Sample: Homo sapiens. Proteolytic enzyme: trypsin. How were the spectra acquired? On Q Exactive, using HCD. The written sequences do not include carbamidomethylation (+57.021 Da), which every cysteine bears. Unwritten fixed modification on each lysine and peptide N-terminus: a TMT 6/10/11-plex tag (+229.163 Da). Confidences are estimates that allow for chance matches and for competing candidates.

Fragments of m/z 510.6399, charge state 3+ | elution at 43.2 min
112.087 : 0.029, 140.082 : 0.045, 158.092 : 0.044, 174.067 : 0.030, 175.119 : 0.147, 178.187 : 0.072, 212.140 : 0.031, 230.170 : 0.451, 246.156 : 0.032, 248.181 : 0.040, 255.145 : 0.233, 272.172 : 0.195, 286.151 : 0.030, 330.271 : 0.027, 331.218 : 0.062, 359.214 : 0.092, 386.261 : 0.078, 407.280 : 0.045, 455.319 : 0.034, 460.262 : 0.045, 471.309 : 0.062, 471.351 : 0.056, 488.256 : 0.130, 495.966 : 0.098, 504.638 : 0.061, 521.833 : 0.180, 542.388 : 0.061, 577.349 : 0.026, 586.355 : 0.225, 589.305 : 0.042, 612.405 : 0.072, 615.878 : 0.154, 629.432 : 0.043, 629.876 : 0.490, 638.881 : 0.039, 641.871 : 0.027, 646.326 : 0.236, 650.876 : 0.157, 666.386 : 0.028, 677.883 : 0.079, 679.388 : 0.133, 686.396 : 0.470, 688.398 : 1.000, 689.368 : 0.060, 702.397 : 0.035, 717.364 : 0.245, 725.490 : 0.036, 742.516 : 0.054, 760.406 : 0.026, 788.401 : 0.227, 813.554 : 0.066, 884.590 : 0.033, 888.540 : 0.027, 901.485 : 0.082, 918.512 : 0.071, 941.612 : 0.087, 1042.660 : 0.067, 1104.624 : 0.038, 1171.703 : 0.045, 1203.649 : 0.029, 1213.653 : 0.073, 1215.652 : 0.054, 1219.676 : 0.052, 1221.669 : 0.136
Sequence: EETGAALKPR
Est. probability: 99%
Not ruled out: n/a
Chemical formula: C61[13C]8H118N16[15N]2O20
Monoisotopic mass: 1528.8979 Da
Bonds covered: 9 of 9
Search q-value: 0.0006
Source protein: Collagen alpha-1(XVIII) chain (COL18A1, P39060)
Protein positions: 679-688
Organism: Homo sapiens
Order not shown by the fragments: none
Peak identities:
112.09,immonium R-NH3
158.09,y1-NH3+
175.12,y1+
230.17,whole tag
255.15,y2-NH3+
272.17,y2+
331.22,a1+
359.21,b1+
407.28,y5++
455.32,int KP
460.26,a2+
471.31,y7++
471.35,int LK
488.26,b2+
504.64,parent-H2O+++
521.83,y8++
542.39,int ALK
577.35,y9-H2O++
586.36,y9++
589.31,b3+
612.41,y3-NH3+
629.43,y3+
629.88,b8++
646.33,b4+
689.37,a5+
717.36,b5+
725.49,y4-NH3+
742.52,y4+
760.41,a6+
788.40,b6+
813.55,y5+
884.59,y6+
901.49,b7+
941.61,y7+
1042.66,y8+
1171.70,y9+